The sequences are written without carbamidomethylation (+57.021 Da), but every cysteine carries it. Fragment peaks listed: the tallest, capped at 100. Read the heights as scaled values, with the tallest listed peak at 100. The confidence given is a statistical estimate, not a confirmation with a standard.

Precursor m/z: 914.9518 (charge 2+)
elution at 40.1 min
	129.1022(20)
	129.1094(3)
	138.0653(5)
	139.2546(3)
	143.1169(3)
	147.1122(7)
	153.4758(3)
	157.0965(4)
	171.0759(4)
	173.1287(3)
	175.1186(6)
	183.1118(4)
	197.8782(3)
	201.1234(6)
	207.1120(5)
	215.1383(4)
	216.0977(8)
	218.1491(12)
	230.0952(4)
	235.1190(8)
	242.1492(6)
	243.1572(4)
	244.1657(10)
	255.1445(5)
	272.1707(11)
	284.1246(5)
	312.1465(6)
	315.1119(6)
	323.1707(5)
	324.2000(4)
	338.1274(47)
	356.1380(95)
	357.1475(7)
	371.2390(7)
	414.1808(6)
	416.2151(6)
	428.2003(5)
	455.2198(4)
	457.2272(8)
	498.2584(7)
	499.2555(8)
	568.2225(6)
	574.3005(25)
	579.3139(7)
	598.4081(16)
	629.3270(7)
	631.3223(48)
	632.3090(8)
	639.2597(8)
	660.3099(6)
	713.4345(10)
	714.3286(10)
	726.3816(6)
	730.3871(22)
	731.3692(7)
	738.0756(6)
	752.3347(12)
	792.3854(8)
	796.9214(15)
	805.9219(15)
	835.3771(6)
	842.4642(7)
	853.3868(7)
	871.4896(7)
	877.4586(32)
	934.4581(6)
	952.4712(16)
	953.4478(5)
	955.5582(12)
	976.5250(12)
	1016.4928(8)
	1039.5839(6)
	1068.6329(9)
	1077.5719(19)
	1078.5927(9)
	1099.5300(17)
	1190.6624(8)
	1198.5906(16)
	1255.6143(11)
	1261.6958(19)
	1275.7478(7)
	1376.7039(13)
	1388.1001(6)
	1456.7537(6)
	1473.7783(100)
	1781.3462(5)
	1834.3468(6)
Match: SMHPDALTVFVGPCVAK
Conf.: 90%
Chemical formula: C81H129N21O23S2; Calculated mass: 1827.9012 Da; Intensity explained: 66%; Backbone bonds with an ion: 13 of 16; Source protein: 4Fe-4S binding domain protein (HMP0721_1831, E6MIJ6); Protein's organism: Pseudoramibacter alactolyticus; Observed mass: 1827.889 Da; Order not fixed by the main ion series: S1-M2, P13-V15
Annotation: 129.1022 is y1-H2O; 147.1122 is y1; 157.0965 is int(VG); 201.1234 is y2-NH3; 215.1383 is int(LT); 218.1491 is y2; 235.1190 is int(HP); 284.1246 is int(PDA); 315.1119 is int(GPC); 338.1274 is b3-H2O; 356.1380 is b3; 414.1808 is int(VGPC); 498.2584 is int(PDALT); 568.2225 is b5; 574.3005 is y5; 631.3223 is y6; 639.2597 is b6; 730.3871 is y7; 752.3347 is b7; 796.9214 is y15-H2O 2+; 805.9219 is y15 2+; 835.3771 is b8-H2O; 853.3868 is b8; 877.4586 is y8; 934.4581 is b9-H2O; 976.5250 is y9; 1077.5719 is y10; 1099.5300 is b10; 1190.6624 is y11; 1198.5906 is b11; 1255.6143 is b12; 1261.6958 is y12; 1376.7039 is y13; 1456.7537 is y14-NH3; 1473.7783 is y14

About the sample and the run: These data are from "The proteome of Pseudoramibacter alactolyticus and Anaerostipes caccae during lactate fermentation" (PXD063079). Species in the dataset: Anaerostipes caccae and Pseudoramibacter alactolyticus. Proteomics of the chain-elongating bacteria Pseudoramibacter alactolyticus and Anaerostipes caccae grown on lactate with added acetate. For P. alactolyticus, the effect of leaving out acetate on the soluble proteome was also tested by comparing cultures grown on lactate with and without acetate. Sample conditions: material: cells; time: mid-exponential phase. Digested with trypsin. Mass spectrometer Q Exactive, fragmentation HCD.